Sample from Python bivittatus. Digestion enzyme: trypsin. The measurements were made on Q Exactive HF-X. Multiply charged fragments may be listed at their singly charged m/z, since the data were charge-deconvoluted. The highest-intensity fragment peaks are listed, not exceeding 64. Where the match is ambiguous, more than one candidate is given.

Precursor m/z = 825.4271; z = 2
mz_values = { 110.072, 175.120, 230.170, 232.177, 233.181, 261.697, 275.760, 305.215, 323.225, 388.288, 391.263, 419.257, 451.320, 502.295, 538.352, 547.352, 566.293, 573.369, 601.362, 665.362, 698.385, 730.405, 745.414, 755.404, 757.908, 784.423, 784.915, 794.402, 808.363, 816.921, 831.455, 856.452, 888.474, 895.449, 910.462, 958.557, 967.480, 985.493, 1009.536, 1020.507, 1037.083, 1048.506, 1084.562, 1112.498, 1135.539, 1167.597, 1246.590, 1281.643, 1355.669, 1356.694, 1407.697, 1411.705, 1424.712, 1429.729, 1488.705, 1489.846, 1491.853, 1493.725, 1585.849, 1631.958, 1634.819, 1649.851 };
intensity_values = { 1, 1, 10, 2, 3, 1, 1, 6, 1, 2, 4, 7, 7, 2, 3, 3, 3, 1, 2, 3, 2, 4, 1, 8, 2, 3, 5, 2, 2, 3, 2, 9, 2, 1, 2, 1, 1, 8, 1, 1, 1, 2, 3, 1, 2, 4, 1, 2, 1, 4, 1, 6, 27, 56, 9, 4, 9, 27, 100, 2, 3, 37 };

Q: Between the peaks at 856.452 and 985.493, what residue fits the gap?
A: Observed difference: 129.041. Matching residue: glutamate (E). Residue mass: 129.043.

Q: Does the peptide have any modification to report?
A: Yes. Modification list: a TMTpro tag on the N-terminus, oxidation on M2, carbamidomethylation on C7 and a TMTpro tag on K9.

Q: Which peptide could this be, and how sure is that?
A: [+304.2071]-NM[+15.9949]VETGC[+57.0215]SK[+304.2071]
Certainty: confident

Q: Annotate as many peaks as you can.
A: 305.215 -> cleaved tag | 391.263 -> a1 | 419.257 -> b1 | 451.320 -> y1 | 502.295 -> b2-CH4SO | 538.352 -> y2 | 566.293 -> b2 | 601.362 -> b3-CH4SO | 665.362 -> b3 | 698.385 -> y3 | 730.405 -> b4-CH4SO | 755.404 -> y4 | 794.402 -> b4 | 816.921 -> precursor-NH3^2+ | 831.455 -> b5-CH4SO | 856.452 -> y5 | 888.474 -> b6-CH4SO | 895.449 -> b5 | 967.480 -> y6-H2O | 985.493 -> y6 | 1048.506 -> b7-CH4SO | 1084.562 -> y7 | 1112.498 -> b7 | 1135.539 -> b8-CH4SO | 1167.597 -> y8-CH4SO | 1649.851 -> precursor